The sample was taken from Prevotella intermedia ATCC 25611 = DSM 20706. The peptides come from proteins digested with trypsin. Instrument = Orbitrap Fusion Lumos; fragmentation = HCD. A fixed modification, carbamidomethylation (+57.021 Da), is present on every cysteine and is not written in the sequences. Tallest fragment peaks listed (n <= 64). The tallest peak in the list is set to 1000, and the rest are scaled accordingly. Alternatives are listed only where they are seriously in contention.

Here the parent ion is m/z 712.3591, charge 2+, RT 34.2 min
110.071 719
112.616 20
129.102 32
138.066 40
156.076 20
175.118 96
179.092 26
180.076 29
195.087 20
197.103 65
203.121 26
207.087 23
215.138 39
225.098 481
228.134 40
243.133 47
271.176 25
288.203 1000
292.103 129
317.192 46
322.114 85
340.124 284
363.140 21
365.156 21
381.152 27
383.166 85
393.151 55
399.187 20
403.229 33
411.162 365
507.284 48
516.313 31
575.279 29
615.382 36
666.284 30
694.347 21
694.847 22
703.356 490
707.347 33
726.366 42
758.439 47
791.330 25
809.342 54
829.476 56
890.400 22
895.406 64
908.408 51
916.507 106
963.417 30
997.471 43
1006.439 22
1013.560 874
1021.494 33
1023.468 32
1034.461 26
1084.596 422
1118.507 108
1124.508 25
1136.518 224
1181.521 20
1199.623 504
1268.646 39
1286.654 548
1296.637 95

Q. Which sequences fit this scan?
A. HSDAPSAE[+14.0157]VIDLR (very likely, 90%)

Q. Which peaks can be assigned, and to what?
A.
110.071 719 immonium H
112.616 20 ?
129.102 32 ?
138.066 40 ?
156.076 20 ?
175.118 96 y1
179.092 26 ?
180.076 29 ?
195.087 20 ?
197.103 65 a2
203.121 26 ?
207.087 23 b2-H2O
215.138 39 internal E[+14.0157]V-CO
225.098 481 b2
228.134 40 ?
243.133 47 internal E[+14.0157]V
271.176 25 y2-NH3
288.203 1000 y2
292.103 129 ?
317.192 46 ?
322.114 85 b3-H2O
340.124 284 b3
363.140 21 ?
365.156 21 ?
381.152 27 ?
383.166 85 a4
393.151 55 b4-H2O
399.187 20 internal PSAE[+14.0157]
403.229 33 y3
411.162 365 b4
507.284 48 y9²⁺
516.313 31 y4
575.279 29 ?
615.382 36 y5
666.284 30 b7
694.347 21 ?
694.847 22 ?
703.356 490 p-H2O²⁺
707.347 33 ?
726.366 42 ?
758.439 47 y6
791.330 25 b8-H2O
809.342 54 b8
829.476 56 y7
890.400 22 b9-H2O
895.406 64 ?
908.408 51 b9
916.507 106 y8
963.417 30 ?
997.471 43 ?
1006.439 22 ?
1013.560 874 y9
1021.494 33 b10
1023.468 32 ?
1034.461 26 ?
1084.596 422 y10
1118.507 108 b11-H2O
1124.508 25 ?
1136.518 224 b11
1181.521 20 ?
1199.623 504 y11
1268.646 39 y12-H2O
1286.654 548 y12
1296.637 95 ?

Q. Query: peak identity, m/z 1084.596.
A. The ion at m/z 1084.596 is y10, corresponding to the last 10 residues (APSAEVIDLR), charge 1+.

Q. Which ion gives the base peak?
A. The peak at m/z 288.203 is y2: the last 2 residues (LR), charge 1+.

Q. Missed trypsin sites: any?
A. It has none.

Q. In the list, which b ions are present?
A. b2, b3, b4, b7, b8, b9, b10 and b11.